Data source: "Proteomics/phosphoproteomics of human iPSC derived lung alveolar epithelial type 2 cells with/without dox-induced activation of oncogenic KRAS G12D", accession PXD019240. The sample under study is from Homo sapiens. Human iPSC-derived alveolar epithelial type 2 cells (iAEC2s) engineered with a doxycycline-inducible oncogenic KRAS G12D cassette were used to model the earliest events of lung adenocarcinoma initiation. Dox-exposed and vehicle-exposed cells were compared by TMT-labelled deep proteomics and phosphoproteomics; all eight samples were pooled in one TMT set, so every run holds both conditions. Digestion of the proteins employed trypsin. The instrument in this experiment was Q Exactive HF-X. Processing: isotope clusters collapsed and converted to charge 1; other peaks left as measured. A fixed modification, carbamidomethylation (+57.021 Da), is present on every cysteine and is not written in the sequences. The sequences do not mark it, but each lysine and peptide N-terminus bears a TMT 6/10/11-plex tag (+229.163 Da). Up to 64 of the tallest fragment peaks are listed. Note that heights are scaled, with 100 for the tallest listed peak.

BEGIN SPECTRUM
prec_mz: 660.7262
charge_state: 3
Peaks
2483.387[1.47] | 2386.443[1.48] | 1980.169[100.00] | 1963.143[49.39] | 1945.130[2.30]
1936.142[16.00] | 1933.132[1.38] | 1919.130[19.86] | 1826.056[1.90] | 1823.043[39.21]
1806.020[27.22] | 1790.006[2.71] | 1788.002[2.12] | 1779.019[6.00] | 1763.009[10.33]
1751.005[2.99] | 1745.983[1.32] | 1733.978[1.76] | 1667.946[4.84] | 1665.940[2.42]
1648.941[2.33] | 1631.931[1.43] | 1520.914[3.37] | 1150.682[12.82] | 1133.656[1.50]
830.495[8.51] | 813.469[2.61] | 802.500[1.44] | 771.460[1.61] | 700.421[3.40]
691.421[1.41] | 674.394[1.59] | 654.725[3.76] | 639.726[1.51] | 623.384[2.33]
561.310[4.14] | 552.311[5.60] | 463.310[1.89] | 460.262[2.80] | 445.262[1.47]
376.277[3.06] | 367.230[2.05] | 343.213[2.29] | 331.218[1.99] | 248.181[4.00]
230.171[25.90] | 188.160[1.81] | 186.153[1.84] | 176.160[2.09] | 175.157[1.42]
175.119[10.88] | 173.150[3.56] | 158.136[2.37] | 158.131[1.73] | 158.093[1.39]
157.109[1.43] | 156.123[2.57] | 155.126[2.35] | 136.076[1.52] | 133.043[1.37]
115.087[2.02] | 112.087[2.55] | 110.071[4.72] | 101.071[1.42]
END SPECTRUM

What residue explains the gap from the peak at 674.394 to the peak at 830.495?
The separation is 156.101, consistent with arginine (R) at residue mass 156.101.

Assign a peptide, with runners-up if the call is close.
TETIRPASVYTKR
P(correct): 99%

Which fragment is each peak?
112.087 -> Imm-R-NH3; 136.076 -> Imm-Y; 157.109 -> y1-H2O; 158.093 -> y1-NH3; 175.119 -> y1; 230.171 -> tag ion; 331.218 -> b1; 460.262 -> b2; 561.310 -> b3; 654.725 -> precursor-H2O(3+); 674.394 -> b4; 802.500 -> a5; 813.469 -> b5-NH3; 830.495 -> b5; 1133.656 -> y8-NH3; 1150.682 -> y8; 1520.914 -> y11; 1980.169 -> precursor